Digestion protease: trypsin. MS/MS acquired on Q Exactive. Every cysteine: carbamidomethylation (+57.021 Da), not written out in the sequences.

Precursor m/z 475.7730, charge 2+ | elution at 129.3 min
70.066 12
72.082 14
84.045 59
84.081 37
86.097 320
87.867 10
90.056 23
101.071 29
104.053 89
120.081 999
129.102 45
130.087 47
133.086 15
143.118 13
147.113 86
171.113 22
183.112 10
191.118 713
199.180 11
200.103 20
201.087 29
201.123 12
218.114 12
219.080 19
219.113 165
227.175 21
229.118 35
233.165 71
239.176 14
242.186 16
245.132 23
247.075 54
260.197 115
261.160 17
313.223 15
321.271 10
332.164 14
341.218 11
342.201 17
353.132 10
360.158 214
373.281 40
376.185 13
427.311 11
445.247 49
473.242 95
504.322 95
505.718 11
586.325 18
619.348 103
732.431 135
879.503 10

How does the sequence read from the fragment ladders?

The precursor, m/z 475.7730 with charge state 2+, has neutral mass 949.531 Da.

y ladder (C-terminus first), start = water + proton (19.018):
y1 147.113: +128.095 = K
y2 260.197: +113.084 = L/I
y3 373.281: +113.084 = L/I
y4 504.322: +131.041 = M
y5 619.348: +115.026 = D
y6 732.431: +113.083 = L/I
y7 879.503: +147.072 = F
From the final y ion to the full peptide (MH+): 71.04 = A

Spectrum assigned to AFLDMLLK (calc. 949.531 Da). Telling L from I takes more than these masses.

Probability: 98%
Fragment ions: 84.08 imm(K-NH3); 86.10 imm(L/I); 104.05 imm(M); 120.08 imm(F); 129.10 y_1-H2O+; 130.09 y_1-NH3+; 147.11 y_1+; 191.12 a_2+; 199.18 internal LL-CO; 201.12 internal LD-CO; 219.08 internal DM-CO; 219.11 b_2+; 227.18 internal LL; 229.12 internal LD; 233.17 internal FL-CO; 242.19 y_2-H2O+; 245.13 internal ML; 247.08 internal DM; 260.20 y_2+; 261.16 internal FL; 360.16 internal LDM; 373.28 y_3+; 376.19 internal FLD; 473.24 internal LDML; 504.32 y_4+; 619.35 y_5+; 732.43 y_6+; 879.50 y_7+